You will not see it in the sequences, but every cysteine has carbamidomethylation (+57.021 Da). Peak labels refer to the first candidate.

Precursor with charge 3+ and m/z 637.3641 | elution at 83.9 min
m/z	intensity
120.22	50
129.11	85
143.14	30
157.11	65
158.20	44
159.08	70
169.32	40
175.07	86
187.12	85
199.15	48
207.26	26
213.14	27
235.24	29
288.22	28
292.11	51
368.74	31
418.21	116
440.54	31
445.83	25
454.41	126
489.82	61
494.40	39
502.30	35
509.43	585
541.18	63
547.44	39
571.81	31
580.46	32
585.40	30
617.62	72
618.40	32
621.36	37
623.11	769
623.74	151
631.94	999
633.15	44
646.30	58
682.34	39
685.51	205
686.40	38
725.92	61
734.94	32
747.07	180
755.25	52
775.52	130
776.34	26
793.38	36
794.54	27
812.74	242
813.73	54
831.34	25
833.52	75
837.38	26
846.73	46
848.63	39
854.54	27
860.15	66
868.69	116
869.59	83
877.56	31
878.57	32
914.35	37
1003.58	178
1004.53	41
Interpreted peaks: 175.07 [y1], 418.21 [y3], 646.30 [y5], 793.38 [y6], 1003.58 [y8], 502.30 [y8++], 580.46 [y9++], 685.51 [y11++], 509.43 [y12+++], 877.56 [y14++], 454.41 [b7++], 747.07 [b12++], 775.52 [b13++], 621.36 [b5-NH3], 623.74 [b10-H2O++], 129.11 [a1], 868.69 [b14++ or y14-H2O++], 159.08 [imm W]
What it could be:
1. (carb)-LIDRPIRPLFVEGWR (highly likely)
Modified residues: carbamylation on the N-terminus
Theoretical neutral mass: 1909.0686 Da
Explained intensity: 37%
Bonds covered: 10 of 14
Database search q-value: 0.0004
From protein: Polyribonucleotide nucleotidyltransferase (pnp, A9W8P8)
Location: 94-108
Organism: Methylorubrum extorquens
Neutral mass: 1909.070 Da
Stretches of unproven order: I2-D3, P5-I6, P8-L9, V11-E12

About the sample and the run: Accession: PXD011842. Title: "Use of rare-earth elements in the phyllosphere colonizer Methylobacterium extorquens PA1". The sample was sourced from Methylorubrum extorquens PA1. Sample details: strain: PA1; material: bacterial cells. Peptides were generated by digestion with trypsin. Fragmentation was carried out by HCD, with Orbitrap Fusion as the instrument. Expect fragment mass errors of up to 0.5 m/z.